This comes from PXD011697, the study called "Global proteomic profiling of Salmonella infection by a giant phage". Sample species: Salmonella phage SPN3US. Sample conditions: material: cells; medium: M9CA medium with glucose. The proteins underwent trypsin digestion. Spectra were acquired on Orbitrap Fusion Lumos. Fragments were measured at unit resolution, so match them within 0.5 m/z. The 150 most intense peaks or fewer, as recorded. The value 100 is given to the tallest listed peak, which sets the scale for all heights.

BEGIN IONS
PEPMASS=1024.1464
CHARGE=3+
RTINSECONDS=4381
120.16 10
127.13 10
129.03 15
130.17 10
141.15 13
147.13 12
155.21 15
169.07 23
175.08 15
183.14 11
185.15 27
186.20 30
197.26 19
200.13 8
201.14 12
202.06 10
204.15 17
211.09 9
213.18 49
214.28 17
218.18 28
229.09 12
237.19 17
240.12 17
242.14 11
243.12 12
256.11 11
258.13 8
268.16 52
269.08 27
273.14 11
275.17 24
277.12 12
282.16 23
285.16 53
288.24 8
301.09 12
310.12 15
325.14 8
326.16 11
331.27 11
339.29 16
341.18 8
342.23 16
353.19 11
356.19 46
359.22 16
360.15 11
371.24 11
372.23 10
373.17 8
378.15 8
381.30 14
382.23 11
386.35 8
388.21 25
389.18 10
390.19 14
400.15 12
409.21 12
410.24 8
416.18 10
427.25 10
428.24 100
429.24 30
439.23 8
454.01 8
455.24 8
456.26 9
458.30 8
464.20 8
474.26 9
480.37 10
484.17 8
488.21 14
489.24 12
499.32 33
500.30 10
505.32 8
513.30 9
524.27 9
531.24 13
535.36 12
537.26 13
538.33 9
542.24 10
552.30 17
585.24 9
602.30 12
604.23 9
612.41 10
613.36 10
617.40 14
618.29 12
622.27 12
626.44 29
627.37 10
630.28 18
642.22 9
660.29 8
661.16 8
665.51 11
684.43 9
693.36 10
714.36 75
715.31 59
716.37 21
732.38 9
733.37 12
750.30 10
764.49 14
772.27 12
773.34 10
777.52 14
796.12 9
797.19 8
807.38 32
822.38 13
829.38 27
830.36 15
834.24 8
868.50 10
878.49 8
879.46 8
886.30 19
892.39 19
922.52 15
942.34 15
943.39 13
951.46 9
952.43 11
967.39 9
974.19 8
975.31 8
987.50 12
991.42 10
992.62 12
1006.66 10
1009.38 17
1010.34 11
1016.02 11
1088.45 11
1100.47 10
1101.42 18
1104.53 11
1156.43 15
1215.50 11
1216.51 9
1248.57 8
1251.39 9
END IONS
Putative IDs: {"[Delta:H(2)C(2)]-GANFDKYEGQDIVSNASC[Carbamidomethyl]TTNC[Carbamidomethyl]LAPLAK": "very likely"}
Theoretical neutral mass: 3069.4172 Da
Precursor mass error: +0.1 ppm
Intensity explained: 16%
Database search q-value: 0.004
Order not fixed by the main ion series: G1-F4, K6-Y7, G9-S17, T20-C22
Matched peaks:
* 147.13 = y1
* 218.18 = y2
* 331.27 = y3
* 428.24 = y4
* 499.32 = y5
* 612.41 = y6
* 987.50 = y9
* 1088.45 = y10
* 1248.57 = y11
* 416.18 = b4
* 531.24 = b5
* 822.38 = b7
* 951.46 = b8
* 129.03 = y1-H2O
* 200.13 = y2-H2O
* 642.22 = b6-NH3
* 991.42 = b9-NH3
* 868.50 = b16(2+) or y8-H2O
* 429.24 = y4 isotope
* 500.30 = y5 isotope